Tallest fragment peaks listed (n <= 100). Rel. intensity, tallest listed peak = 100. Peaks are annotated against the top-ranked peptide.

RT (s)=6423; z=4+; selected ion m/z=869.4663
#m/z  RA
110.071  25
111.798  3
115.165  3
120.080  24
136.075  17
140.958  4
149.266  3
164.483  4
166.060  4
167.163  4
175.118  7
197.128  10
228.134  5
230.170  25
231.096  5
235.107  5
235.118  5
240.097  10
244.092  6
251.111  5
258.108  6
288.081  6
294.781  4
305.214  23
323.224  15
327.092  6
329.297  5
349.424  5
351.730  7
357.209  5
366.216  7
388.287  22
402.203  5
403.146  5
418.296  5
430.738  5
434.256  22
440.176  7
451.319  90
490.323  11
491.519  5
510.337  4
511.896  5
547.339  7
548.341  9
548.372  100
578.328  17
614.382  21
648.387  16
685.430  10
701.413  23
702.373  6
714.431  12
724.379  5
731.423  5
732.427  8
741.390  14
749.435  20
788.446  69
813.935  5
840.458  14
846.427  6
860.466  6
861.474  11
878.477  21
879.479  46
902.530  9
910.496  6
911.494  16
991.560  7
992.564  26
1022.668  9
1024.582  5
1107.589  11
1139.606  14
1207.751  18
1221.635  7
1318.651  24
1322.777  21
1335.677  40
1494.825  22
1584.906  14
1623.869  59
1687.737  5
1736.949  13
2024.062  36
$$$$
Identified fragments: 548.372 = y2, 451.319 = y1, 1623.869 = b9, 2024.062 = b13, 110.071 = imm H, 120.080 = imm F, 305.214 = whole tag, 1494.825 = b8, 1322.777 = b6, 1207.751 = b5, 136.075 = imm Y, 1736.949 = b10, 490.323 = b3^2, 685.430 = y3, 910.496 = b11-H2O^2, 860.466 = b10-NH3^2, 288.081 = int(DN(deam)G)
Likeliest peptide: (tmtpro)-K(tmtpro)IEIDN(deam)GDELTADFLYDEVHPK(tmtpro), very likely, 85%; or other, long shot, 15%
Error: -0.8 ppm; Matched intensity: 39%; Cleavages seen: 10 of 21; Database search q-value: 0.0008; Taxon: Mus musculus; Residues the ladder does not order: K1-E3, I4-D5, G7-D8, T11-D13, F14-V19

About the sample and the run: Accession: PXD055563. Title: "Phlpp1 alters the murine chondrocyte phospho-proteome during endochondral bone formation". The sample was prepared from Mus musculus. Recorded for this sample: material: chondrocytes; extract: total protein (unenriched); fraction: 09. Proteolysis was carried out with trypsin. Note that the instrument was Orbitrap Fusion Lumos.